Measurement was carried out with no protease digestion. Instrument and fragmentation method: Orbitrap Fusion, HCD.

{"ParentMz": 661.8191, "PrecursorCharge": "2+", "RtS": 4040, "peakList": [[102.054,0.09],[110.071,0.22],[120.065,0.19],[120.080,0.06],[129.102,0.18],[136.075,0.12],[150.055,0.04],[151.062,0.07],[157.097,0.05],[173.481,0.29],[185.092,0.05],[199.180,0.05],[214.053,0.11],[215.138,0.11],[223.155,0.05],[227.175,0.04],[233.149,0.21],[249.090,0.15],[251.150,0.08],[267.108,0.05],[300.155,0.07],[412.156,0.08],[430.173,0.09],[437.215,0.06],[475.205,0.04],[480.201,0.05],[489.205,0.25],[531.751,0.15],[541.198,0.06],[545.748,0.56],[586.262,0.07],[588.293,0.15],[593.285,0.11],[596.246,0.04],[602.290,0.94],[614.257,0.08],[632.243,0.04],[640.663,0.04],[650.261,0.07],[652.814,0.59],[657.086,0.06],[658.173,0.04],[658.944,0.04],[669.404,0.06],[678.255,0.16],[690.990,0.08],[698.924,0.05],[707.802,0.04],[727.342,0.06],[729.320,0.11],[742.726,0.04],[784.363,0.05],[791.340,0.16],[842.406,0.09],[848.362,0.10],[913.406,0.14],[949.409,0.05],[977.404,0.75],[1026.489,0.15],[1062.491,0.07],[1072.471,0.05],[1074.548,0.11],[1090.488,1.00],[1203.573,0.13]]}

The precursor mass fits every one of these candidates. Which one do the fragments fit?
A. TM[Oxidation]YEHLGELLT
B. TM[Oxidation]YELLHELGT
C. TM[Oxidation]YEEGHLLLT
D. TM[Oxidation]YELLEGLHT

A, peptide TM[Oxidation]YEHLGELLT. Matches among the b and y ions: 15 for A, 7 for B, 12 for C and 7 for D.

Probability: 0.99
Marked peaks: 102.054 y1-H2O; 110.071 imm. H; 120.065 y1; 136.075 imm. Y; 185.092 b2-CH4SO; 199.180 int. LL-CO; 215.138 y2-H2O; 223.155 int. HL-CO; 227.175 int. LL; 233.149 y2; 249.090 b2; 251.150 int. HL; 267.108 int. EH; 300.155 int. LGE; 412.156 b3; 430.173 int. YEH; 437.215 int. EHLG; 480.201 b8-H2O++; 489.205 b8++; 541.198 b4; 545.748 b9++; 593.285 b10-H2O++; 602.290 b10++; 614.257 b5-CH4SO; 650.261 a5; 652.814 precursor-H2O++; 678.255 b5; 727.342 b6-CH4SO; 784.363 b7-CH4SO; 791.340 b6; 848.362 b7; 913.406 b8-CH4SO; 949.409 a8; 977.404 b8; 1026.489 b9-CH4SO; 1062.491 a9; 1072.471 b9-H2O; 1074.548 y9; 1090.488 b9; 1203.573 b10